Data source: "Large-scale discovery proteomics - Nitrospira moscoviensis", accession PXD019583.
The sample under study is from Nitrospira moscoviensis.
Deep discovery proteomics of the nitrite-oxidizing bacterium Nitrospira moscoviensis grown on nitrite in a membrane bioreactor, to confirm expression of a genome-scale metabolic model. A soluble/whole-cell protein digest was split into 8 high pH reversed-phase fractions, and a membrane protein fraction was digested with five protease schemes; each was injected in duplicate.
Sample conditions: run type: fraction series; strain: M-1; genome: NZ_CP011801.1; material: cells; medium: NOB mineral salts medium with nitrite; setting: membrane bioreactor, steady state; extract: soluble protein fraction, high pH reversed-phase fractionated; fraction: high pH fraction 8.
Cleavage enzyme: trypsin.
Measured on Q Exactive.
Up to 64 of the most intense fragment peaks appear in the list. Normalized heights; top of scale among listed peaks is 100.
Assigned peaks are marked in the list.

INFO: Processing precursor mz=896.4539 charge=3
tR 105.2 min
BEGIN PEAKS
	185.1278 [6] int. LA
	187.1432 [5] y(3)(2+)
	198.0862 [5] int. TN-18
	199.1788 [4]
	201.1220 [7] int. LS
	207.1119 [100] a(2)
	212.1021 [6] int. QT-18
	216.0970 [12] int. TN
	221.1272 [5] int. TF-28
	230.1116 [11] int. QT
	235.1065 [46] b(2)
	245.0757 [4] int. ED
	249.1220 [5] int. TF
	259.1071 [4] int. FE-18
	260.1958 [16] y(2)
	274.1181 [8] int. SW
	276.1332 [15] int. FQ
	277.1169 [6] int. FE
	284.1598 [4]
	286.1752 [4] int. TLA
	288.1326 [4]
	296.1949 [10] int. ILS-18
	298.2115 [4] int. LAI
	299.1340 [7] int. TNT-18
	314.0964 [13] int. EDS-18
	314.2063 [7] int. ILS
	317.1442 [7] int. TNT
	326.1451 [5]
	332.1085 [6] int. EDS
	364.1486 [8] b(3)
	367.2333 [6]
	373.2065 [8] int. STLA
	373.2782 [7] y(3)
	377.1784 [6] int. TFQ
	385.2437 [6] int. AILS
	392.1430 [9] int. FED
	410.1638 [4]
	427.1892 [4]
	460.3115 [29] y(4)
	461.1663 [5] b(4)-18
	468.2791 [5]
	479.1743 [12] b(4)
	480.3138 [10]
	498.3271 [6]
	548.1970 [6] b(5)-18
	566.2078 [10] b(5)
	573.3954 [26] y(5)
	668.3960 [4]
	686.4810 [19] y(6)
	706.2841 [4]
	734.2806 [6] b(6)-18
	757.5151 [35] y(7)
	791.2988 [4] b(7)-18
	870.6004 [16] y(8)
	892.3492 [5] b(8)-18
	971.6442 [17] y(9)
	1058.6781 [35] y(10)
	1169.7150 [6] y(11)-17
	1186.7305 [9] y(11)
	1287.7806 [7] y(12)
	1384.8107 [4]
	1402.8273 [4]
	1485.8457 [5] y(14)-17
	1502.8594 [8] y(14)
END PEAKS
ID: SFEDSWGTFQTNTQSTLAILSLIK
Assignment confidence: confident, 99%
Modified residues: none
Molecular formula: C121H187N29O40
Theoretical neutral mass: 2686.3490 Da
Error: -3.4 ppm
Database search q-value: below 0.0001
Source protein: GDP-mannose 4,6-dehydratase (MUR, A0A0K2GG12)
Location: 98-121
Species: Nitrospira moscoviensis